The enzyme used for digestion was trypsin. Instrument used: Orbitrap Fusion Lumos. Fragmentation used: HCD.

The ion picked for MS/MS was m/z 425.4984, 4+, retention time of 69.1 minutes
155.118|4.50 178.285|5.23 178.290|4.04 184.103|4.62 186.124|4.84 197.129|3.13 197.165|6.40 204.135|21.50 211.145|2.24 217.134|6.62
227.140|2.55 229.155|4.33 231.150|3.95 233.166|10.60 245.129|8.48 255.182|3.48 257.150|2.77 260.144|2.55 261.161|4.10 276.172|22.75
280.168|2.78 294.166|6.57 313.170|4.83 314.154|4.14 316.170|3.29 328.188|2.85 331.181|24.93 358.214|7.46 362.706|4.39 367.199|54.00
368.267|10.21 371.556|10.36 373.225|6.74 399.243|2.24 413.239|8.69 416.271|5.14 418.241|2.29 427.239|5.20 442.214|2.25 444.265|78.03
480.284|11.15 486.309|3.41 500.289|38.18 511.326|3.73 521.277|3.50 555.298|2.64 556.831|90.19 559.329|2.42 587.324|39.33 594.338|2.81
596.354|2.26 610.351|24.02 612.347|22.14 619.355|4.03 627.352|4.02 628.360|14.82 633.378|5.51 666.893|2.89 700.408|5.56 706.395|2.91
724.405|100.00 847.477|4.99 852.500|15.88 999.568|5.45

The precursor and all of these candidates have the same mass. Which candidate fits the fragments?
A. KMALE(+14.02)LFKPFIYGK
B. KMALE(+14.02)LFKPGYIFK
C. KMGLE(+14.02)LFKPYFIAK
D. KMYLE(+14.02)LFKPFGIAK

Candidate A.

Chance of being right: 90%
Labelled peaks: 204.14 [y2 +GK] | 367.20 [y3 +Y] | 184.10 [y3++] | 480.28 [y4 +I] | 627.35 [y5 +F] | 724.41 [y6 +P] | 362.71 [y6++] | 852.50 [y7 +K] | 999.57 [y8 +F] | 500.29 [y8++] | 556.83 [y9++ +L] | 371.56 [y9+++] | 628.36 [y10++ +E(+14.02)] | 260.14 [b2 +KM] | 331.18 [b3 +A] | 444.27 [b4 +L] | 587.32 [b5 +E(+14.02)] | 294.17 [b5++] | 700.41 [b6 +L] | 847.48 [b7 +F] | 358.21 [b9+++ +KP] | 610.35 [b10++ +F] | 666.89 [b11++ +I] | 186.12 [y2-H2O] | 418.24 [y7-NH3++] | 619.36 [y10-H2O++] | 313.17 [b3-H2O] | 314.15 [b3-NH3] | 427.24 [b4-NH3] | 416.27 [a4] | 559.33 [a5] | 217.13 [int PF-CO] | 229.16 [int LE(+14.02)-CO] | 233.17 [int LF-CO] | 245.13 [int PF] | 257.15 [int LE(+14.02)] | 261.16 [int LF] | 276.17 [int FK] | 316.17 [int MAL] | 328.19 [int ALE(+14.02)] | 373.23 [int FKP] | 486.31 [int LFKP] | 521.28 [int PFIY]